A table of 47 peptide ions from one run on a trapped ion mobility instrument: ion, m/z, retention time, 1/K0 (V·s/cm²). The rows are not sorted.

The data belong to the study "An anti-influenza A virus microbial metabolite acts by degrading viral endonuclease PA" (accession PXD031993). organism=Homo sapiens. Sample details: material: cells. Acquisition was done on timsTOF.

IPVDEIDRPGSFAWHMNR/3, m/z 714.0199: 52.2 min, 1/K0 0.977
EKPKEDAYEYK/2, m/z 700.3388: 7.9 min, 1/K0 0.982
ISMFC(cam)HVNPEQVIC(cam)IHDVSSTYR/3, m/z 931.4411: 61.9 min, 1/K0 1.072
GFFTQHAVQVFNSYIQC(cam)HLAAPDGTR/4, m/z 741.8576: 78.0 min, 1/K0 0.940
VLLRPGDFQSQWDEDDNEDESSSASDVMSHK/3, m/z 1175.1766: 52.3 min, 1/K0 1.066
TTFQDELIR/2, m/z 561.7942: 42.3 min, 1/K0 0.905
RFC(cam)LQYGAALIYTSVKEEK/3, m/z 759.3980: 62.7 min, 1/K0 1.039
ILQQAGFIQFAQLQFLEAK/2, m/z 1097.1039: 87.5 min, 1/K0 1.252
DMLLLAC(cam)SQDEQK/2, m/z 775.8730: 50.9 min, 1/K0 1.062
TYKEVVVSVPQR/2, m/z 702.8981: 27.6 min, 1/K0 0.992
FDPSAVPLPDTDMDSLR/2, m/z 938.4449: 68.8 min, 1/K0 1.146
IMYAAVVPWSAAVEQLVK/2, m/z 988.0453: 89.2 min, 1/K0 1.179
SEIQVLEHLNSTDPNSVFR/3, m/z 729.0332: 63.2 min, 1/K0 0.885
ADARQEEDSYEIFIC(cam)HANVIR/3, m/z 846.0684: 57.4 min, 1/K0 1.067
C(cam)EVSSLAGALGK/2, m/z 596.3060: 41.2 min, 1/K0 0.926
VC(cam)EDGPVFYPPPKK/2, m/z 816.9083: 32.0 min, 1/K0 1.089
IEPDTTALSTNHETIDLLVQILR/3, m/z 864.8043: 86.7 min, 1/K0 0.998
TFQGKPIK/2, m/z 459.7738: 8.6 min, 1/K0 0.807
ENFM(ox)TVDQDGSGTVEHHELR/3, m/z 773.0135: 24.1 min, 1/K0 0.941
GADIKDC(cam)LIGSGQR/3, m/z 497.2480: 29.0 min, 1/K0 0.777
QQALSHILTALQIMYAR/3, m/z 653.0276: 82.8 min, 1/K0 0.935
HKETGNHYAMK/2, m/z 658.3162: 6.5 min, 1/K0 0.952
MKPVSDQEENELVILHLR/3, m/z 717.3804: 53.9 min, 1/K0 1.004
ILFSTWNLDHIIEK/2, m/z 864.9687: 76.6 min, 1/K0 1.177
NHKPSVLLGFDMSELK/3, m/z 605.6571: 58.1 min, 1/K0 0.902
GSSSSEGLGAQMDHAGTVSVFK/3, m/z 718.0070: 43.5 min, 1/K0 0.910
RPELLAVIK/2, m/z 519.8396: 41.3 min, 1/K0 0.889
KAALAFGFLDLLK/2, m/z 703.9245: 83.8 min, 1/K0 1.019
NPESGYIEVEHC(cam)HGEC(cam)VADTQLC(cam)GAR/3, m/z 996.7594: 34.2 min, 1/K0 1.084
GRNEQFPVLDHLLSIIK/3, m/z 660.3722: 83.3 min, 1/K0 0.917
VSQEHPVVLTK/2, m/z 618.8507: 14.9 min, 1/K0 0.954
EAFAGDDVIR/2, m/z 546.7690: 34.0 min, 1/K0 0.885
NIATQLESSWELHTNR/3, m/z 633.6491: 59.7 min, 1/K0 0.919
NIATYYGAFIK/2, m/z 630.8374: 61.6 min, 1/K0 0.949
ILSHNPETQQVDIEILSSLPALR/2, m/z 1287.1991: 80.2 min, 1/K0 1.346
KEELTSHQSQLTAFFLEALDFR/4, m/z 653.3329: 85.3 min, 1/K0 0.937
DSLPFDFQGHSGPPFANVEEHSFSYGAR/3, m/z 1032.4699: 69.9 min, 1/K0 1.045
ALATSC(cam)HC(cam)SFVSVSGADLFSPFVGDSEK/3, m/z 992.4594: 77.1 min, 1/K0 1.044
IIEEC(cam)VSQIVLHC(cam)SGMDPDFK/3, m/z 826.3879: 69.5 min, 1/K0 0.985
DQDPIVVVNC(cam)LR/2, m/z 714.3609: 57.0 min, 1/K0 1.005
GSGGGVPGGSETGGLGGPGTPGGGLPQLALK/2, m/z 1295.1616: 64.0 min, 1/K0 1.313
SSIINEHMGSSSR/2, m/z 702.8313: 16.8 min, 1/K0 0.998
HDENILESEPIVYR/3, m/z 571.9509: 48.1 min, 1/K0 0.895
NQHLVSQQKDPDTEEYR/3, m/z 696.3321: 10.8 min, 1/K0 0.900
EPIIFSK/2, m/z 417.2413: 56.6 min, 1/K0 0.843
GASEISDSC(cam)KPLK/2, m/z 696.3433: 12.9 min, 1/K0 1.012
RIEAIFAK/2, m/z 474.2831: 27.6 min, 1/K0 0.847